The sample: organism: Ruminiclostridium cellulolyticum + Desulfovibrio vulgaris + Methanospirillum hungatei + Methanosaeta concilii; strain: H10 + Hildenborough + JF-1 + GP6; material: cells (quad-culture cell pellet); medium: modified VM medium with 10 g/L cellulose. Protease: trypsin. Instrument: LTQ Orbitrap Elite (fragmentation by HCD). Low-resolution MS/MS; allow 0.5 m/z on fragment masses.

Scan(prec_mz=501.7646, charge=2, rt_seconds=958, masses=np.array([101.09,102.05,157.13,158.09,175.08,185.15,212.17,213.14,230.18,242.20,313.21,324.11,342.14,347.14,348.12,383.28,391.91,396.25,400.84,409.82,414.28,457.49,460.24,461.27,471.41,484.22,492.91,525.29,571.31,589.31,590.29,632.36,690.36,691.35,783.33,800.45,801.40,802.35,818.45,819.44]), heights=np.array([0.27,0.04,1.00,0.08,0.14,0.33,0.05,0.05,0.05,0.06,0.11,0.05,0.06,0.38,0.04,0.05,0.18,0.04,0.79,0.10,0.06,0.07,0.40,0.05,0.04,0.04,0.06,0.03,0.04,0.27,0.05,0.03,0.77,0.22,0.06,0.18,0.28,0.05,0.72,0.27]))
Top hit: AIQTELGDR (prob. 99%)
Elemental formula: C41H71N13O16
Error: +0.5 ppm
Share of listed intensity explained: 84%
Bond coverage: 6 of 8
Organism: Ruminiclostridium cellulolyticum
Order not shown by the fragments: A1-I2, G7-D8
Fragment ions: 175.08 [y1], 347.14 [y3], 460.24 [y4], 589.31 [y5], 690.36 [y6], 818.45 [y7], 409.82 [y7(2+)], 185.15 [b2], 313.21 [b3], 414.28 [b4], 571.31 [y5-18], 801.40 [y7-17], 400.84 [y7-18(2+)], 396.25 [b4-18], 525.29 [b5-18], 157.13 [a2 or y1-18], 800.45 [y7-18 or a8], 492.91 [precursor-18(2+)], 461.27 [y4+i], 590.29 [y5+i], 691.35 [y6+i], 802.35 [y7-17+i], 819.44 [y7+i]